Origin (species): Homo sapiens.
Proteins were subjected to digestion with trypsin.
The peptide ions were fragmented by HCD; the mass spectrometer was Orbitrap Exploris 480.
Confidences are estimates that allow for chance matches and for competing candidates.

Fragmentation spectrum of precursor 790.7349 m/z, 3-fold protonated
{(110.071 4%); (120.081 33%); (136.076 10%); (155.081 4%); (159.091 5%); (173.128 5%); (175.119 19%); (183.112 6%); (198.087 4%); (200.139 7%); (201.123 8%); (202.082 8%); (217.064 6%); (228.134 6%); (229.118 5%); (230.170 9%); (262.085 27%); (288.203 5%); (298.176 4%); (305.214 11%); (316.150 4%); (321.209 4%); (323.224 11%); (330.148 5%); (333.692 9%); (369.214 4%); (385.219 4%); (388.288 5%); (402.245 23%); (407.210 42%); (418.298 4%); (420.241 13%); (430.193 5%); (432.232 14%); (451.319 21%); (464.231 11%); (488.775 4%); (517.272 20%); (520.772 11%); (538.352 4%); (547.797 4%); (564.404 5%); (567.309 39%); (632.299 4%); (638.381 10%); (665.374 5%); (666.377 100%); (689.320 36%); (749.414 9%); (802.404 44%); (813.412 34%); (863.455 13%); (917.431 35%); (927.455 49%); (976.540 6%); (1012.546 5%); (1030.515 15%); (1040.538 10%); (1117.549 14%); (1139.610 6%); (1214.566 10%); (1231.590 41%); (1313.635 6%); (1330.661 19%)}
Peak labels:
y1: 175.119
y2: 288.203
y3: 402.245
y4: 517.272
y5: 632.299
y6: 689.320
y7: 802.404
y8: 917.431
y9: 1030.515
y10: 1117.549
y11: 1231.590
y12: 1330.661
b1: 420.241
b2: 567.309
b3: 666.377
b4: 813.412
b5: 927.455
b6: 1040.538
b7: 1139.610
y3-17: 385.219
y11-17: 1214.566
y12-17: 1313.635
b4-64: 749.414
b5-64: 863.455
b6-64: 976.540
a3: 638.381
a6: 1012.546
internal-SL-28: 173.128
internal-SL-18: 183.112
internal-NL-28: 200.139
internal-SL: 201.123
internal-NS: 202.082
internal-NL: 228.134
internal-LD: 229.118
internal-M(+15.99)N: 262.085
internal-SLD: 316.150
internal-NSLD: 430.193
F immonium: 120.081
intact tag: 305.214
Leading candidate: (+304.21)-DFVM(+15.99)NLVNSLDIGN(+0.98)DNIR
Estimated confidence: 99%
Modifications: a TMTpro tag on the N-terminus, oxidation on M4 and deamidation on N14; Molecular formula: C95[13C]7H165N25[15N]2O35S; Explained intensity: 77%; Bond coverage: 17 of 17; From protein: Collagen alpha-3(VI) chain (COL6A3, P12111); Stretches of unproven order: none